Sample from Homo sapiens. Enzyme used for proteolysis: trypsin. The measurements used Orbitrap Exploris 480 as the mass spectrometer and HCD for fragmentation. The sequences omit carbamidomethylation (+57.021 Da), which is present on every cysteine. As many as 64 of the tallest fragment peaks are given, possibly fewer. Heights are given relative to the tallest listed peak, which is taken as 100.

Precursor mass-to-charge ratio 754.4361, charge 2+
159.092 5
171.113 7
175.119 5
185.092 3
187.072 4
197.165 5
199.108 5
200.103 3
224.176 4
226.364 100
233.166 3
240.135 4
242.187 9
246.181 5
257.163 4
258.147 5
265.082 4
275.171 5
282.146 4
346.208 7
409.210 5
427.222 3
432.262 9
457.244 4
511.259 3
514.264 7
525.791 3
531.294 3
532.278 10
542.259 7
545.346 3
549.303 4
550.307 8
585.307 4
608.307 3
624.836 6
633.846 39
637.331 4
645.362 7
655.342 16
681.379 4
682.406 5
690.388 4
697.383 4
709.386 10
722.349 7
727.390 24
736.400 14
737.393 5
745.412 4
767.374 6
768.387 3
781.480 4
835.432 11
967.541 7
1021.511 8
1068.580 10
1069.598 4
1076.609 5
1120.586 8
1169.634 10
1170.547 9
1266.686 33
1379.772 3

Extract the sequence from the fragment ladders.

Precursor record: m/z 754.4361 | charge 2+ | neutral mass 1506.858 Da.

y-ion series, C-terminus onward, starting at 19.018 (water plus a proton):
y2 246.181: +227.163 = a gap, perhaps K + V
y3 432.262: +186.081 = W
y4 545.346: +113.084 = L/I
y5 682.406: +137.060 = H
y6 781.480: +99.074 = V
y ion 967.541: +186.061 = a gap, perhaps W, or A + D, or E + G
y ion 1068.580: +101.039 = T
y ion 1169.634: +101.054 = T
y ion 1266.686: +97.052 = P
y ion 1379.772: +113.086 = L/I
Step from the last y ion to MH+: 128.09 = K

b ions: N-terminus first, starting mass one proton (1.007):
b2 242.187: +241.180 = a gap, perhaps K + L/I
b ion 1076.609: +834.422 = a gap of unknown composition
What is left from the last b ion to MH+ less water: 413.25 = a gap of unknown composition

Partial sequence: KLPTT(186.061 Da)VHLW(227.163 Da). Mass does not tell L from I, so L stands for either.

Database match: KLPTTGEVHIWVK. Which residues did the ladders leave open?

- GE: calculated 186.064, observed 186.061
- VK: calculated 227.163, observed 227.163
Total: 1506.856 Da calculated, 1506.858 Da from the precursor.

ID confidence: firm, 99%
Annotation:
159.092  imm. W
224.176  b2-H2O
242.187  b2
246.181  y2
432.262  y3
525.791  y9-H2O^2
545.346  y4
624.836  y11-H2O^2
633.846  y11^2
681.379  b12^2
682.406  y5
690.388  y12^2
709.386  b7-H2O
781.480  y6
967.541  y8
1068.580  y9
1076.609  b10
1169.634  y10
1266.686  y11
1379.772  y12